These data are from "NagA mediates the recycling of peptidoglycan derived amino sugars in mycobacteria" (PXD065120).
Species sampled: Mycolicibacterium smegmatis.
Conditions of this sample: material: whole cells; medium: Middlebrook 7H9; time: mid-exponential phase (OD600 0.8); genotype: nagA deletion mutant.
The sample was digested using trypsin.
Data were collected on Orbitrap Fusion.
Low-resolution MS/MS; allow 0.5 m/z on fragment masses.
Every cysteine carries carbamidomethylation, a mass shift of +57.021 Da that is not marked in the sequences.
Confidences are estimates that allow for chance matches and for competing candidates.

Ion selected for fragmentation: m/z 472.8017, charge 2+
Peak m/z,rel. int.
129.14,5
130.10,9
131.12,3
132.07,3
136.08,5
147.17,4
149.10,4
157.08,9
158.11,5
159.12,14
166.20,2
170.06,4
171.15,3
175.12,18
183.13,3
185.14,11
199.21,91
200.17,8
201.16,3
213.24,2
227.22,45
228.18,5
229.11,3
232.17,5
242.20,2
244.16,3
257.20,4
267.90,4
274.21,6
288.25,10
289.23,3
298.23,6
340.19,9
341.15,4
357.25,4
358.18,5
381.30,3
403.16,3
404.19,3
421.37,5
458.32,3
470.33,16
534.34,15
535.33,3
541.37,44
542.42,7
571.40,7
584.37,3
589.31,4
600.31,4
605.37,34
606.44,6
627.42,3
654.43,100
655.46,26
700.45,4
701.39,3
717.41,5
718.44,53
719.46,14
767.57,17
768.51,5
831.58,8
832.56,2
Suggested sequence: ILLALM(ox)VR, 0.99
Molecular formula: C43H81N11O10S | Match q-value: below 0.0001 | Source protein: Beta-lactamase (MSMEG_2658, A0QVQ7) | Protein positions: 257-264
Assignments: 157.08: y1-H2O+, 175.12: y1+, 199.21: a2+, 227.22: b2+, 257.20: y2-NH3+, 274.21: y2+, 340.19: b3+, 404.19: y3-NH3+, 421.37: y3+, 534.34: y4+, 535.33: y4+ isotope, 605.37: y5+, 606.44: y5+ isotope, 700.45: y6-H2O+, 718.44: y6+, 719.46: y6+ isotope, 831.58: y7+, 832.56: y7+ isotope